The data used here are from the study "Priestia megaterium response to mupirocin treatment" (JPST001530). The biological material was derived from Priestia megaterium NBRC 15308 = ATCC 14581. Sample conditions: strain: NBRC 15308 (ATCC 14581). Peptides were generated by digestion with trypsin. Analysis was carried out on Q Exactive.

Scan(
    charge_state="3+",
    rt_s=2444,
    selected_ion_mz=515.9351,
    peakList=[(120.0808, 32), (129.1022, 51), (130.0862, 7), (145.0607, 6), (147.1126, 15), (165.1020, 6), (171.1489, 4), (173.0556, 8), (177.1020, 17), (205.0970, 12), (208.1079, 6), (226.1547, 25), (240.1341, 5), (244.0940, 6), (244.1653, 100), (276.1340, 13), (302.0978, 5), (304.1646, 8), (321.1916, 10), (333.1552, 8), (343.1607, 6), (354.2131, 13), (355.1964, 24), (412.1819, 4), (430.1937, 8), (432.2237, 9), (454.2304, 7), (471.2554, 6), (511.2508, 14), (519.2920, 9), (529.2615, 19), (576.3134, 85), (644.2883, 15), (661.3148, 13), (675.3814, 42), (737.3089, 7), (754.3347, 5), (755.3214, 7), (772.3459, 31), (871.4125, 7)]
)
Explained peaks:
120.0808	Imm-F
129.1022	y1-H2O
130.0862	y1-NH3
145.0607	a2
147.1126	y1
173.0556	b2
177.1020	GF-CO internal
205.0970	GF internal
226.1547	y2-H2O
244.0940	DQ internal
244.1653	y2
276.1340	FQ internal
302.0978	b3
304.1646	VGF internal
333.1552	GFQ internal
343.1607	VDQ internal
354.2131	y3-H2O
355.1964	y3-NH3
412.1819	b4-H2O
430.1937	b4
432.2237	VGFQ internal
471.2554	KVDQ internal
511.2508	b5-H2O
519.2920	y4
529.2615	b5
576.3134	y5
644.2883	b6
675.3814	y6
754.3347	b7-H2O
755.3214	b7-NH3
772.3459	b7
871.4125	b8
Best match: DGEKVDQVVGFQPK (confidence 99%)
Calculated monoisotopic mass: 1544.7835 Da
Precursor error: -0.0 ppm
Cleavages seen: 11 of 13
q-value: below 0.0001
From protein: Thioredoxin (trxA, A0A0B6AGM2)
Protein's organism: Priestia megaterium
Residues the ladder does not order: D1-G2, F11-Q12